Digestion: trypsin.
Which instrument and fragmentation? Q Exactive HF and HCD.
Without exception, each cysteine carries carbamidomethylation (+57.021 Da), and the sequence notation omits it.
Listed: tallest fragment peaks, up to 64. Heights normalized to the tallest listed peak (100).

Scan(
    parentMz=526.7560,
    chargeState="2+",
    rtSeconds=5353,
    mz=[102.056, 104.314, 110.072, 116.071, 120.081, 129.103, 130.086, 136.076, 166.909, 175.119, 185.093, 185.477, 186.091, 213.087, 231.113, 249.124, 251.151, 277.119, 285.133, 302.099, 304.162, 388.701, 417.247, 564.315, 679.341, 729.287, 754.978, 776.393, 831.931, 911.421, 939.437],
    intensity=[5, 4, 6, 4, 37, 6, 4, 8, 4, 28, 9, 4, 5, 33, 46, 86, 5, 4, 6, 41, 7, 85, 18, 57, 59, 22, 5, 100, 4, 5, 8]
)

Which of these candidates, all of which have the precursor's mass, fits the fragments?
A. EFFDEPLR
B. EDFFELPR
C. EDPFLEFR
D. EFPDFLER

Option D. Matched fragment ions of the b and y series: 4 for A, 1 for B, 2 for C and 8 for D.

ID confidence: 99%
Annotated peaks:
776.393	y(6)
249.124	a(2)
388.701	y(6)^2
679.341	y(5)
564.315	y(4)
120.081	imm F
213.087	PD internal
175.119	y(1)
417.247	y(3)
185.093	PD-CO internal
304.162	y(2)
102.056	a(1)
277.119	b(2)